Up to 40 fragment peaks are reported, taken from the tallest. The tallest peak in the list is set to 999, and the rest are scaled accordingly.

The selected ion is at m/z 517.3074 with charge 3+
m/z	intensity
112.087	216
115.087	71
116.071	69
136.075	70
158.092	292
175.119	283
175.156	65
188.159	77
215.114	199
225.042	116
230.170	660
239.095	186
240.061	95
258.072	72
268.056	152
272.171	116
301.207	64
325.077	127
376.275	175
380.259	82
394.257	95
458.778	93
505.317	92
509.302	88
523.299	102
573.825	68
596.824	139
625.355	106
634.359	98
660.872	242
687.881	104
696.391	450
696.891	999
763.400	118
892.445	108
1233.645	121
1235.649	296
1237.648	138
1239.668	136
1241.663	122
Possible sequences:
1) [+229.1629]-AK[+229.1629]EEEEK[+229.1629] (confidence 99%)
Molecular formula: C59[13C]12H119N12[15N]3O22 | Explained intensity: 25% | Cleavages seen: 6 of 6 | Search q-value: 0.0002
Matched peaks: 376.28 = y1 | 505.32 = y2 | 634.36 = y3 | 763.40 = y4 | 892.45 = y5 | 625.36 = y6^2 | 301.21 = b1 | 394.26 = b3^2 | 458.78 = b4^2 | 523.30 = b5^2 | 230.17 = tag ion

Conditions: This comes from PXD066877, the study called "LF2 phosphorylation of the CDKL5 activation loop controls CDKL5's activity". This sample is of Chlamydomonas reinhardtii origin. Sample details: method: TMT 6-plex, Q Exactive Plus. Protease: trypsin. Peptide fragmentation: HCD.